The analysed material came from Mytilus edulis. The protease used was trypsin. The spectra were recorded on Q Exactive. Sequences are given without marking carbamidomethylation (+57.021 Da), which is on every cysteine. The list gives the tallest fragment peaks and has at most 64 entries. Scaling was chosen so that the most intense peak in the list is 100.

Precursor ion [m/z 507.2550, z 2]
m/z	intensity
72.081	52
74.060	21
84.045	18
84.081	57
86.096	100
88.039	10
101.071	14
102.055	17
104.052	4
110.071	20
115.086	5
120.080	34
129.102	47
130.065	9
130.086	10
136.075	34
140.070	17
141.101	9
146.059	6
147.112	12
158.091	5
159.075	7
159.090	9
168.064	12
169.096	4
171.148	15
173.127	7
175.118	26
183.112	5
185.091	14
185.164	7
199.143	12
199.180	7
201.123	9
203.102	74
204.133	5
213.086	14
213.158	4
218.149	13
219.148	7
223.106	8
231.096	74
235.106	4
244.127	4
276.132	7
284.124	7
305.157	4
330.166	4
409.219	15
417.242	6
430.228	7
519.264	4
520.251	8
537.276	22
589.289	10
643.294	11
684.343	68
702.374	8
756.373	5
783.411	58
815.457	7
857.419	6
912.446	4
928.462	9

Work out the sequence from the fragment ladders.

A neutral mass of 1012.495 Da follows from the precursor at m/z 507.2550 with charge 2+.

y fragments, read from the C-terminus, starting with one water and one proton (19.018):
y1 175.118: +156.100 = R
y3 409.219: +234.101 = possibly A + Y, or F + S, or H + P (order not shown)
y4 537.276: +128.057 = Q
y5 684.343: +147.067 = F
y6 783.411: +99.068 = V
y7 912.446: +129.035 = E
How far from the last y ion to MH+? 101.06 = T

The b ions, taken from the N-terminus, build up from a proton (1.007):
b2 231.096: +230.089 = possibly E + T (order not shown)
b3 330.166: +99.070 = V

Reading, N- to C-terminus: TEVFQ[234.101 Da]R (unresolved stretches are given as masses).

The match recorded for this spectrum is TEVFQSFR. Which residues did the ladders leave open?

234.101: SF, 234.100 by calculation
Its calculated mass is 1012.498 Da, and the precursor gives 1012.495.

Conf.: 99%
Annotation: {"immonium V": 72.081, "a1": 74.060, "immonium E-H2O": 84.045, "immonium Q": 101.071, "immonium E": 102.055, "immonium F": 120.080, "y1-NH3": 158.091, "y1": 175.118, "a2": 203.102, "b2-H2O": 213.086, "b2": 231.096, "internal SF": 235.106, "internal FQ": 276.132, "y2-NH3": 305.157, "b3": 330.166, "y3": 409.219, "y4-H2O": 519.264, "y4-NH3": 520.251, "y4": 537.276, "y5": 684.343, "y6": 783.411, "y7": 912.446}